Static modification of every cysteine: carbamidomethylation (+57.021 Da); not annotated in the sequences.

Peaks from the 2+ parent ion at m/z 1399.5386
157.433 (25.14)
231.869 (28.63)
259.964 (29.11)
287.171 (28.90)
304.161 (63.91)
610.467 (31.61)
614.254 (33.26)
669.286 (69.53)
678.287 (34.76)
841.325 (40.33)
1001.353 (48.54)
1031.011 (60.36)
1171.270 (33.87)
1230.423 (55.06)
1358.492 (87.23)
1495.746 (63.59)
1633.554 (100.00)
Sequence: TSLCYAPSWVCDGANDCGDYSDER (90%)
Molecular formula: C114H164N32O45S3 | Precursor mass error: -2.3 ppm | Backbone bonds with an ion: 7 of 23 | From protein: Prolow-density lipoprotein receptor-related protein 1 (LRP1, Q07954) | Location: 2663-2686 | Taxon: Homo sapiens | Precursor neutral mass: 2797.063 Da | Order not shown by the fragments: T1-V10, C11-D12, G13-A14, N15-D16, G18-D19, Y20-D22, E23-R24
Fragment ions:
157.433 (25.14) [unassigned]
231.869 (28.63) [unassigned]
259.964 (29.11) [unassigned]
287.171 (28.90) [unassigned]
304.161 (63.91) [y2]
610.467 (31.61) [unassigned]
614.254 (33.26) [unassigned]
669.286 (69.53) [y5]
678.287 (34.76) [b6-H2O]
841.325 (40.33) [y7]
1001.353 (48.54) [y8]
1031.011 (60.36) [unassigned]
1171.270 (33.87) [unassigned]
1230.423 (55.06) [y10]
1358.492 (87.23) [y12]
1495.746 (63.59) [unassigned]
1633.554 (100.00) [y14]

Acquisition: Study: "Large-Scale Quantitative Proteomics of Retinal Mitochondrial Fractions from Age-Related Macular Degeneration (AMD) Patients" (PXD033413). The material is from Homo sapiens. Recorded for this sample: material: retinal pigment epithelium, organelle-enriched fraction; clinical group: early AMD (Minnesota Grading System stage 2). The peptides result from digestion with trypsin. Mass spectrometer used: Orbitrap Fusion Lumos.